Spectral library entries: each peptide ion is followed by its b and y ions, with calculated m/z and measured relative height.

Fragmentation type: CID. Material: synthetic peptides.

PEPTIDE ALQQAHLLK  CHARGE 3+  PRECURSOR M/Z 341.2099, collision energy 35
419.251:999[y7^2]  185.128:189[b2]  475.793:122[y8^2]  355.221:55[y6^2]  291.192:22[y5^2]
313.187:22[b3]

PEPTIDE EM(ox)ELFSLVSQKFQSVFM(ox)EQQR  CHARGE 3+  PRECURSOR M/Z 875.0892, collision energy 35
829.901:999[y13^2]  979.494:799[y16^2]  1053.028:659[y17^2]  854.383:529[y6]  1174.091:290[y19^2]
866.396:280[b7]  935.978:280[y15^2]  1040.483:260[y8]  707.314:190[y5]  786.385:150[y12^2]
953.451:150[y7]  722.356:130[y11^2]  1109.570:130[y18^2]  560.279:120[y4]  1168.542:100[y9]
1161.045:80[b19^2]  792.392:70[b13^2]  965.465:70[b8]  658.309:60[y10^2]  666.280:60[b5]
427.695:50[y6^2]  431.236:50[y3]  728.363:50[b12^2]  885.443:50[b15^2]  1032.495:50[b17^2]
1180.555:50[b10]  477.229:40[y7^2]  520.745:40[y8^2]  584.774:40[y9^2]  835.908:40[b14^2]
1097.016:40[b18^2]  1315.610:40[y10]  753.312:30[b6]  1225.074:30[b20^2]  354.161:20[y5^2]
406.128:20[b3]  519.212:20[b4]  654.829:20[b11^2]  958.977:20[b16^2]  1308.650:20[b11]
1583.777:20[b13]  303.178:10[y2]  1455.719:10[b12]

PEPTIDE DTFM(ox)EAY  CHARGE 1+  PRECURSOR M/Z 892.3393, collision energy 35
711.265:999[b6]  640.228:180[b5]  511.186:60[b4]  676.265:60[y5]  529.196:30[y4]
777.312:10[y6]

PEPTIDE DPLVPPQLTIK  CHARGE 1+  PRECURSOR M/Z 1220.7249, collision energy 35
796.493:999[y7]  1105.698:969[y10]  895.561:90[y8]  1074.619:50[b10]  699.440:30[y6]
860.488:30[b8]  1008.645:30[y9]  961.535:20[b9]  602.387:10[y5]

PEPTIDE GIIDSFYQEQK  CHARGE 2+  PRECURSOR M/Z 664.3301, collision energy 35
579.277:999[y9^2]  1044.463:689[y8]  633.324:639[b6]  695.336:639[y5]  929.436:460[y7]
532.273:410[y4]  924.446:390[b8]  842.404:330[y6]  796.388:310[b7]  404.214:300[y3]
1181.547:250[b10]  1157.547:200[y9]  1053.489:180[b9]  399.224:140[b4]  486.256:140[b5]
284.197:130[b3]  635.819:110[y10^2]  275.171:100[y2]

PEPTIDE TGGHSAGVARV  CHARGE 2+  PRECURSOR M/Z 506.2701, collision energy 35
659.383:999[y7]  447.731:679[b10^2]  398.725:549[y8^2]  572.352:519[y6]  353.157:370[b4]
501.314:320[y5]  427.236:300[y9^2]  440.189:250[b5]  455.746:220[y10^2]  345.224:200[y3]
667.316:110[b8]  444.293:90[y4]  738.353:60[b9]  274.187:50[y2]  796.442:50[y8]
568.247:40[b7]  251.161:20[y5^2]  511.226:20[b6]  853.464:20[y9]  216.098:10[b3]